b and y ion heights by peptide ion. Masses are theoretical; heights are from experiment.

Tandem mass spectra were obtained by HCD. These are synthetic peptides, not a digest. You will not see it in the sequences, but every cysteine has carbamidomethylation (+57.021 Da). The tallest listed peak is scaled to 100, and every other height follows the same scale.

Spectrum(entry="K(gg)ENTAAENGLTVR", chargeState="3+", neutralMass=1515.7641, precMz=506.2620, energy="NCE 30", data=[(175.119, 22, "y1"), (274.187, 17, "y2"), (294.143, 9, "b4(2+)"), (329.661, 11, "b5(2+)"), (365.180, 5, "b6(2+)"), (372.188, 12, "b2"), (375.235, 100, "y3"), (394.717, 1, "y7(2+)"), (430.235, 3, "y8(2+)"), (486.231, 12, "b3"), (486.723, 2, "b8(2+)"), (488.319, 33, "y4"), (515.233, 12, "b9(2+)"), (545.341, 90, "y5"), (587.278, 77, "b4"), (658.315, 81, "b5"), (659.383, 88, "y6"), (729.353, 64, "b6"), (788.426, 38, "y7"), (858.395, 21, "b7"), (859.463, 34, "y8"), (1029.460, 6, "b9")])

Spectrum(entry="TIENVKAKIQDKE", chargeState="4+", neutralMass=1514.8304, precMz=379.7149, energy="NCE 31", data=[(148.060, 93, "y1"), (215.139, 75, "b2"), (276.155, 50, "y2"), (316.666, 11, "y5(2+)"), (353.545, 11, "y9(3+)"), (391.182, 39, "y3"), (391.559, 25, "y10(3+)"), (416.232, 48, "y7(2+)"), (434.574, 89, "y11(3+)"), (458.225, 11, "b4"), (472.268, 50, "y12(3+)"), (480.280, 73, "y8(2+)"), (519.241, 43, "y4"), (529.814, 52, "y9(2+)"), (586.835, 100, "y10(2+)"), (632.325, 36, "y5"), (651.357, 98, "y11(2+)"), (760.420, 27, "y6"), (831.457, 41, "y7"), (959.552, 23, "y8")])

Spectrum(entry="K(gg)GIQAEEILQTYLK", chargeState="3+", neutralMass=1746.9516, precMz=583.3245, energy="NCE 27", data=[(147.113, 13, "y1"), (260.197, 10, "y2"), (271.158, 4, "b4(2+)"), (300.167, 2, "b2"), (306.677, 4, "b5(2+)"), (326.687, 2, "y5(2+)"), (371.198, 8, "b6(2+)"), (383.229, 17, "y6(2+)"), (413.251, 8, "b3"), (423.260, 10, "y3"), (435.719, 24, "b7(2+)"), (439.771, 8, "y7(2+)"), (492.261, 13, "b8(2+)"), (504.292, 2, "y8(2+)"), (524.308, 29, "y4"), (541.309, 22, "b4"), (548.803, 4, "b9(2+)"), (612.346, 32, "b5"), (612.833, 2, "b10(2+)"), (652.366, 73, "y5"), (663.357, 4, "b11(2+)"), (741.389, 28, "b6"), (744.888, 2, "b12(2+)"), (765.451, 100, "y6"), (870.432, 86, "b7"), (878.535, 38, "y7"), (983.516, 35, "b8"), (1007.577, 29, "y8"), (1096.600, 4, "b9"), (1136.620, 3, "y9"), (1207.657, 2, "y10")])

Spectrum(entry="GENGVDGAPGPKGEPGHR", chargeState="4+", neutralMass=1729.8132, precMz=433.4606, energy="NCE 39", data=[(156.593, 2, "y2(2+)"), (175.119, 39, "y1"), (187.071, 23, "b2"), (233.630, 13, "y4(2+)"), (301.114, 2, "b3"), (312.178, 6, "y2"), (344.518, 11, "y10(3+)"), (358.136, 3, "b4"), (369.199, 16, "y3"), (390.709, 10, "y7(2+)"), (439.236, 26, "y8(2+)"), (466.252, 93, "y4"), (467.746, 41, "y9(2+)"), (516.273, 100, "y10(2+)"), (551.791, 7, "y11(2+)"), (580.302, 13, "y12(2+)"), (595.295, 6, "y5"), (637.815, 19, "y13(2+)"), (652.316, 66, "y6"), (780.411, 18, "y7"), (877.464, 18, "y8"), (934.485, 22, "y9"), (1031.538, 15, "y10")])

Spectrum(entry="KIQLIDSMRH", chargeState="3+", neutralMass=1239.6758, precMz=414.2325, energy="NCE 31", data=[(156.077, 47, "y1"), (185.626, 1, "b3(2+)"), (222.113, 3, "y3(2+)"), (242.186, 4, "b2"), (265.629, 34, "y4(2+)"), (312.178, 16, "y2"), (323.142, 12, "y5(2+)"), (370.245, 25, "b3"), (379.684, 4, "y6(2+)"), (436.226, 3, "y7(2+)"), (443.218, 17, "y3"), (483.329, 51, "b4"), (500.256, 3, "y8(2+)"), (530.250, 52, "y4"), (543.310, 2, "b9(2+)"), (556.798, 3, "y9(2+)"), (596.413, 3, "b5"), (645.277, 100, "y5"), (711.440, 5, "b6"), (758.361, 20, "y6"), (871.445, 12, "y7")])

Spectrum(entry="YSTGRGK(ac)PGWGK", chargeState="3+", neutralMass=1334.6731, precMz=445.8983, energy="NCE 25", data=[(147.113, 2, "y1"), (204.134, 4, "y2"), (251.103, 9, "b2"), (272.648, 3, "y5(2+)"), (390.214, 1, "y3"), (396.704, 1, "b7(2+)"), (447.235, 1, "y4"), (492.772, 11, "y9(2+)"), (543.296, 75, "y10(2+)"), (544.288, 16, "y5"), (586.812, 100, "y11(2+)"), (622.294, 3, "b6")])

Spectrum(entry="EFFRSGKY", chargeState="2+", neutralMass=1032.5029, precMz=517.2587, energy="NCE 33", data=[(182.081, 72, "y1"), (277.118, 14, "b2"), (310.176, 9, "y2"), (367.198, 3, "y3"), (379.203, 6, "y6(2+)"), (426.722, 42, "b7(2+)"), (452.737, 21, "y7(2+)"), (454.230, 9, "y4"), (580.288, 10, "b4"), (610.331, 22, "y5"), (667.320, 5, "b5"), (724.341, 30, "b6"), (757.399, 100, "y6"), (852.436, 68, "b7"), (904.468, 22, "y7")])

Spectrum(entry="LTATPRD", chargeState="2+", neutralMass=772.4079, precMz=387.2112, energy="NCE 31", data=[(215.139, 12, "b2"), (387.199, 29, "y3"), (488.246, 25, "y4"), (559.283, 100, "y5"), (660.331, 76, "y6")])

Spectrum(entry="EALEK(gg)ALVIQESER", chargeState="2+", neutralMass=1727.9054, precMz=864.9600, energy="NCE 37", data=[(175.119, 22, "y1"), (201.087, 27, "b2"), (304.162, 4, "y2"), (314.171, 13, "b3"), (391.194, 21, "y3"), (443.214, 9, "b4"), (520.236, 11, "y4"), (648.295, 29, "y5"), (685.352, 2, "b5"), (756.389, 2, "b6"), (761.379, 63, "y6"), (860.447, 64, "y7"), (869.473, 1, "b7"), (973.531, 74, "y8"), (1044.568, 100, "y9"), (1286.706, 29, "y10"), (1415.749, 15, "y11"), (1528.833, 3, "y12")])

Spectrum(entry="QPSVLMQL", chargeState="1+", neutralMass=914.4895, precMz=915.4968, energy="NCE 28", data=[(260.160, 62, "y2"), (391.201, 38, "y3"), (412.219, 52, "b4"), (525.303, 67, "b5"), (656.344, 90, "b6"), (784.402, 100, "b7")])

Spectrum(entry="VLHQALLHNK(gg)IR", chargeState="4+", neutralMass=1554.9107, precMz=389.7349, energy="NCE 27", data=[(175.119, 9, "y1"), (175.613, 1, "b3(2+)"), (213.160, 2, "b2"), (288.203, 10, "y2"), (322.696, 1, "y4(2+)"), (350.219, 8, "b3"), (391.225, 33, "y5(2+)"), (447.767, 16, "y6(2+)"), (448.593, 100, "y10(3+)"), (456.774, 1, "b8(2+)"), (478.277, 3, "b4"), (486.288, 79, "y11(3+)"), (504.309, 10, "y7(2+)"), (530.341, 15, "y3"), (539.828, 21, "y8(2+)"), (549.314, 7, "b5"), (603.857, 39, "y9(2+)"), (644.384, 50, "y4"), (662.398, 4, "b6"), (672.386, 11, "y10(2+)"), (775.482, 1, "b7"), (781.443, 18, "y5"), (894.527, 6, "y6"), (1007.611, 3, "y7")])

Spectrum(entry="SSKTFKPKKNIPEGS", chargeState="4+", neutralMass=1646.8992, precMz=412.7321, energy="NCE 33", data=[(106.050, 100, "y1"), (163.071, 35, "y2"), (175.071, 15, "b2"), (303.166, 11, "b3"), (340.192, 3, "b6(2+)"), (382.893, 2, "b10(3+)"), (388.719, 1, "b7(2+)"), (389.167, 5, "y4"), (404.214, 19, "b4"), (420.587, 10, "b11(3+)"), (452.766, 2, "b8(2+)"), (452.938, 12, "b12(3+)"), (485.272, 1, "y9(2+)"), (495.952, 5, "b13(3+)"), (514.959, 8, "b14(3+)"), (516.814, 3, "b9(2+)"), (520.963, 1, "y14(3+)"), (551.282, 10, "b5"), (573.835, 8, "b10(2+)"), (630.377, 23, "b11(2+)"), (673.377, 1, "y12(2+)"), (679.377, 6, "b6")])

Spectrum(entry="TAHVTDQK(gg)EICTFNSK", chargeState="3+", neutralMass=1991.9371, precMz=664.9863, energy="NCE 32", data=[(147.113, 12, "y1"), (173.092, 5, "b2"), (234.145, 22, "y2"), (310.151, 75, "b3"), (313.151, 4, "b6(2+)"), (348.188, 30, "y3"), (377.180, 2, "b7(2+)"), (378.671, 4, "y6(2+)"), (409.219, 39, "b4"), (435.213, 3, "y7(2+)"), (495.256, 23, "y4"), (498.249, 7, "b8(2+)"), (510.267, 16, "b5"), (562.770, 7, "b9(2+)"), (596.304, 43, "y5"), (619.312, 6, "b10(2+)"), (620.803, 5, "y9(2+)"), (625.294, 35, "b6"), (753.353, 34, "b7"), (756.334, 100, "y6"), (792.870, 2, "y12(2+)"), (842.404, 2, "y13(2+)"), (869.419, 73, "y7"), (910.933, 5, "y14(2+)"), (995.490, 5, "b8"), (998.461, 52, "y8"), (1124.533, 8, "b9"), (1240.599, 6, "y9")])